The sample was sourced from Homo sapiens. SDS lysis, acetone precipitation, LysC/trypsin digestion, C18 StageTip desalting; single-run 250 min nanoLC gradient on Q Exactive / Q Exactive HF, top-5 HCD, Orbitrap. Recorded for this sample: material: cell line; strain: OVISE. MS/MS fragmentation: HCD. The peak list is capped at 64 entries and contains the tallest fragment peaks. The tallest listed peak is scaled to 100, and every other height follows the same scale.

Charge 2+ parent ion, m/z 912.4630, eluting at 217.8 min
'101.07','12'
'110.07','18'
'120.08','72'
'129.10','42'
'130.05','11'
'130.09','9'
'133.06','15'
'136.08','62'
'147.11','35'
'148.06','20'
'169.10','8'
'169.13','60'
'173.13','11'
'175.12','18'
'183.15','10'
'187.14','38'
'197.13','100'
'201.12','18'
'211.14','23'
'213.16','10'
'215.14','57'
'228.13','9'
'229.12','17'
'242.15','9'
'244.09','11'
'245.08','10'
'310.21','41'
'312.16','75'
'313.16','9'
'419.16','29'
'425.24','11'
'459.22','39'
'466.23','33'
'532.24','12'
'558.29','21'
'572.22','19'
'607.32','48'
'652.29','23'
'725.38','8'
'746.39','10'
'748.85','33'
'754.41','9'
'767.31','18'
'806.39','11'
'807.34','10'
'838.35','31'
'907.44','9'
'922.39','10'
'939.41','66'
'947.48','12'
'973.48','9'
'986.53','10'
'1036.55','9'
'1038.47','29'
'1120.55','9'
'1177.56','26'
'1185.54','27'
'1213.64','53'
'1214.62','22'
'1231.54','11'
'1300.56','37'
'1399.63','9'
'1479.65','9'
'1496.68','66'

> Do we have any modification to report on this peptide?
None.

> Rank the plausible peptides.
ITLPVDFVTADKFDEN, 99%

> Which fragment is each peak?
120.08 imm. F; 133.06 y1; 183.15 internal LP-CO; 187.14 a2; 197.13 b2-H2O; 211.14 internal LP; 215.14 b2; 244.09 y2-H2O; 245.08 y2-NH3; 310.21 b3-H2O; 425.24 internal LPVD; 459.22 internal PVDF; 558.29 internal PVDFV; 652.29 y5; 748.85 y13++; 767.31 y6; 838.35 y7; 922.39 y8-NH3; 939.41 y8; 986.53 b9; 1038.47 y9; 1185.54 y10; 1300.56 y11; 1399.63 y12; 1479.65 y13-NH3; 1496.68 y13

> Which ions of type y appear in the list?
y1, y5, y6, y7, y8, y9, y10, y11, y12 and y13.

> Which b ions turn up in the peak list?
b2 and b9.

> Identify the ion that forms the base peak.
mz=197.13; ion=b2-H2O; description=the first 2 residues (IT), charge 1+ after loss of water